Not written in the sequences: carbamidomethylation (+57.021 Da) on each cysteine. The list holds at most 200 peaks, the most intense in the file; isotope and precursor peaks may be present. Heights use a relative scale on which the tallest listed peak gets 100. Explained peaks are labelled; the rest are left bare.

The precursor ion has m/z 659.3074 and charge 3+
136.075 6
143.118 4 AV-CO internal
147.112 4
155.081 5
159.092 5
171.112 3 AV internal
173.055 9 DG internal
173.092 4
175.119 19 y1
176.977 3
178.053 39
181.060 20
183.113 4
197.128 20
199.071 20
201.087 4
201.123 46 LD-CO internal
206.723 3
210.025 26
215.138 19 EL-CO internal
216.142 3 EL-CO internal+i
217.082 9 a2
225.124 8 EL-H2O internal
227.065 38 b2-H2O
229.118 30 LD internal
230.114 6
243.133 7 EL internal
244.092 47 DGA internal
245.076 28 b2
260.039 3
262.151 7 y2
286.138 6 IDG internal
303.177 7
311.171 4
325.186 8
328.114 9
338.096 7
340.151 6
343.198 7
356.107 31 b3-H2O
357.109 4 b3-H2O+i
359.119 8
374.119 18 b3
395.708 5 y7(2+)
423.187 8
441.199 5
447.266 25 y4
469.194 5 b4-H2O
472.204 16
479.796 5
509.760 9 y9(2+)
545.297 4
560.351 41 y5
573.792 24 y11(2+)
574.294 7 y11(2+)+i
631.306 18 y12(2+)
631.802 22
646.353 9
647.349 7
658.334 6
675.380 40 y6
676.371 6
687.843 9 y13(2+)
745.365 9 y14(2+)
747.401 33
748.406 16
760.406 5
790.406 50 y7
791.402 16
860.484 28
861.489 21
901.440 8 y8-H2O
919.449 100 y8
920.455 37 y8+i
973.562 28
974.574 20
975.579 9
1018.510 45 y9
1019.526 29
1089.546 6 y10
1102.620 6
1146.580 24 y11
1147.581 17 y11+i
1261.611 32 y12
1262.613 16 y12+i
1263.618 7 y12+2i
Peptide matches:
1. EDELDIDGAVEDDLGKSR | firm, 99%
Modified residues: none
Elemental formula: C80H130N22O36
Mass error: -0.7 ppm
Bond coverage: 15 of 17
Source protein: Endoplasmin (LOC106561706, A0A1S3KS25)
Residues: 22-39
Neutral mass: 1974.900 Da
Order not shown by the fragments: E1-D2, G15-K16

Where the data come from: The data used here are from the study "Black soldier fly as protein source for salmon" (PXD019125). Source species: Salmo salar. Conditions of this sample: material: skin mucus; time: 7 weeks of feeding. Digest: trypsin. MS instrument: Q Exactive | fragmentation: HCD.